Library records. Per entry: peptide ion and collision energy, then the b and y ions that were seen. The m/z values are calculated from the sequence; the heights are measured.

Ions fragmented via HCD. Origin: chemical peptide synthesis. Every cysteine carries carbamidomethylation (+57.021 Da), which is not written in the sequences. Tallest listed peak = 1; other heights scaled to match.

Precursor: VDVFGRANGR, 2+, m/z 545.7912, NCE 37
916.464 / 0.076 b9 | 859.442 / 0.101 b8 | 674.362 / 0.048 b6
630.343 / 0.031 y6 | 496.257 / 0.097 y9++ | 461.239 / 0.036 b4
438.744 / 1.000 y8++ | 430.225 / 0.068 b8++ | 417.220 / 0.083 y4
389.209 / 0.072 y7++ | 315.675 / 0.034 y6++ | 314.171 / 0.066 b3
232.140 / 0.033 y2 | 215.103 / 0.225 b2 | 175.119 / 0.459 y1

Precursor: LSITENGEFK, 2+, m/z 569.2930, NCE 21
1024.495 / 0.356 y9 | 991.473 / 0.015 b9 | 937.463 / 0.620 y8
844.405 / 0.024 b8 | 824.378 / 1.000 y7 | 723.331 / 0.305 y6
715.362 / 0.005 b7 | 658.341 / 0.013 b6 | 594.288 / 0.161 y5
544.298 / 0.035 b5 | 512.751 / 0.083 y9++ | 480.245 / 0.054 y4
469.235 / 0.655 y8++ | 423.224 / 0.015 y3 | 415.255 / 0.125 b4
412.693 / 0.013 y7++ | 314.207 / 0.070 b3 | 294.181 / 0.109 y2
201.123 / 0.524 b2 | 147.113 / 0.049 y1

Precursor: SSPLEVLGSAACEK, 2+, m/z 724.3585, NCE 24
1273.646 / 0.041 y12 | 1176.593 / 0.037 y11 | 1063.509 / 0.168 y10
934.466 / 0.256 y9 | 870.457 / 0.010 b9 | 835.398 / 0.396 y8
783.425 / 0.028 b8 | 726.403 / 0.093 b7 | 722.314 / 0.649 y7
680.842 / 0.029 y13++ | 665.292 / 0.130 y6 | 637.326 / 1.000 y12++
613.319 / 0.133 b6 | 578.260 / 0.065 y5 | 514.251 / 0.089 b5
507.223 / 0.068 y4 | 436.186 / 0.052 y3 | 385.208 / 0.048 b4
276.155 / 0.016 y2 | 272.124 / 0.027 b3 | 175.071 / 0.016 b2
147.113 / 0.020 y1

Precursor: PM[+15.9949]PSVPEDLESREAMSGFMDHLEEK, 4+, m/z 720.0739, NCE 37
1192.530 / 0.084 y10 | 1175.520 / 0.224 y20++ | 1126.994 / 0.050 y19++
1105.498 / 0.083 y9 | 1004.959 / 0.074 y17++ | 901.408 / 0.111 y7
883.895 / 0.083 y15++ | 770.368 / 0.082 y6 | 655.341 / 0.254 y5
528.249 / 0.069 b5 | 518.282 / 0.141 y4 | 405.198 / 0.090 y3
328.174 / 0.057 y5++ | 276.155 / 0.100 y2 | 245.095 / 1.000 b2
147.113 / 0.157 y1

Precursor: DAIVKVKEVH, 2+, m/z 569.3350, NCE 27
982.593 / 0.287 b9 | 951.599 / 0.027 y8 | 883.525 / 0.151 b8
838.515 / 0.329 y7 | 754.482 / 0.033 b7 | 739.446 / 0.421 y6
626.387 / 0.133 b6 | 611.351 / 0.281 y5 | 527.319 / 0.021 b5
512.283 / 0.109 y4 | 511.821 / 0.276 y9++ | 476.303 / 0.309 y8++
419.761 / 0.359 y7++ | 399.224 / 0.181 b4 | 384.188 / 0.093 y3
370.227 / 0.073 y6++ | 300.155 / 0.586 b3 | 255.145 / 0.323 y2
187.071 / 0.138 b2 | 156.077 / 1.000 y1

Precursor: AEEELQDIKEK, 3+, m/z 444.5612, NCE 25
1002.547 / 0.023 y8 | 873.504 / 0.124 y7 | 815.342 / 0.007 b7
760.420 / 0.149 y6 | 632.361 / 0.213 y5 | 630.820 / 0.275 y10++
572.256 / 0.020 b5 | 566.298 / 1.000 y9++ | 517.334 / 0.091 y4
501.777 / 0.172 y8++ | 459.172 / 0.029 b4 | 437.256 / 0.219 y7++
404.250 / 0.095 y3 | 380.714 / 0.069 y6++ | 330.130 / 0.037 b3
316.684 / 0.029 y5++ | 276.155 / 0.051 y2 | 259.171 / 0.054 y4++
201.087 / 0.486 b2 | 147.113 / 0.062 y1

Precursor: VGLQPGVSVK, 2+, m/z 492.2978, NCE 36
884.520 / 0.124 y9 | 827.499 / 0.019 y8 | 738.414 / 0.005 b8
714.414 / 0.026 y7 | 586.356 / 1.000 y6 | 552.314 / 0.018 b6
489.303 / 0.105 y5 | 432.282 / 0.035 y4 | 398.240 / 0.025 b4
333.213 / 0.202 y3 | 293.682 / 0.018 y6++ | 270.181 / 0.105 b3
246.181 / 0.044 y2 | 157.097 / 0.094 b2 | 147.113 / 0.083 y1

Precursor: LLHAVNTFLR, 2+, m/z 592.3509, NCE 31
1070.611 / 0.007 y9 | 957.526 / 0.180 y8 | 896.499 / 0.003 b8
820.468 / 0.592 y7 | 749.430 / 0.349 y6 | 650.362 / 0.144 y5
648.383 / 0.010 b6 | 536.319 / 0.081 y4 | 535.809 / 0.094 y9++
534.340 / 0.021 b5 | 479.267 / 1.000 y8++ | 435.271 / 0.083 y3
364.234 / 0.241 b3 | 288.203 / 0.008 y2 | 227.175 / 0.020 b2
175.119 / 0.065 y1

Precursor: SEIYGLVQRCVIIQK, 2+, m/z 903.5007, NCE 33
1659.889 / 0.088 b14 | 1531.830 / 0.498 b13 | 1476.836 / 0.309 y12
1418.746 / 0.742 b12 | 1313.772 / 0.463 y11 | 1305.662 / 0.431 b11
1256.751 / 0.086 y10 | 1206.594 / 0.155 b10 | 1143.667 / 0.352 y9
1046.563 / 0.131 b9 | 1044.598 / 0.243 y8 | 916.540 / 0.175 y7
795.463 / 0.182 y13++ | 738.921 / 0.216 y12++ | 709.877 / 0.049 b12++
663.335 / 0.142 b6 | 657.390 / 0.098 y11++ | 653.335 / 0.105 b11++
603.800 / 0.219 b10++ | 550.251 / 0.155 b5 | 523.785 / 0.096 b9++
501.340 / 0.207 y4 | 493.229 / 0.043 b4 | 388.255 / 0.529 y3
330.166 / 0.578 b3 | 275.171 / 0.448 y2 | 217.082 / 1.000 b2
147.113 / 0.288 y1

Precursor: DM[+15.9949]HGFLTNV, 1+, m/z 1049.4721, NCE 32
934.445 / 0.071 y8 | 932.393 / 0.129 b8 | 818.350 / 0.111 b7
787.410 / 0.562 y7 | 717.302 / 0.569 b6 | 604.218 / 1.000 b5
457.150 / 0.616 b4 | 400.129 / 0.333 b3 | 333.177 / 0.060 y3

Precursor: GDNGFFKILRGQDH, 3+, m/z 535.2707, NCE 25
838.453 / 0.046 y7 | 725.369 / 0.445 y6 | 724.868 / 0.642 b13++
716.378 / 0.790 y12++ | 659.357 / 1.000 y11++ | 630.846 / 0.439 y10++
557.312 / 0.703 y9++ | 491.188 / 0.036 b5 | 483.778 / 0.169 y8++
456.184 / 0.058 y4 | 419.730 / 0.244 y7++ | 363.188 / 0.074 y6++
344.120 / 0.117 b4 | 287.099 / 0.061 b3 | 271.104 / 0.048 y2
173.056 / 0.244 b2 | 156.077 / 0.619 y1

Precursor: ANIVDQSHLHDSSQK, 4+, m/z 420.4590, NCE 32
1038.496 / 0.099 y9 | 951.464 / 0.085 y8 | 814.405 / 0.236 y7
701.321 / 0.461 y6 | 690.829 / 0.364 y12++ | 641.295 / 1.000 y11++
583.781 / 0.188 y10++ | 564.262 / 0.299 y5 | 519.752 / 0.447 y9++
511.574 / 0.006 b14+++ | 476.236 / 0.256 y8++ | 460.888 / 0.056 y12+++
449.235 / 0.394 y4 | 433.212 / 0.006 b8++ | 427.865 / 0.125 y11+++
407.706 / 0.069 y7++ | 389.523 / 0.014 y10+++ | 362.203 / 0.121 y3
351.164 / 0.091 y6++ | 346.837 / 0.013 y9+++ | 317.826 / 0.013 y8+++
299.171 / 0.051 b3 | 275.171 / 0.076 y2 | 186.087 / 0.723 b2
147.113 / 0.318 y1 | 138.089 / 0.003 y2++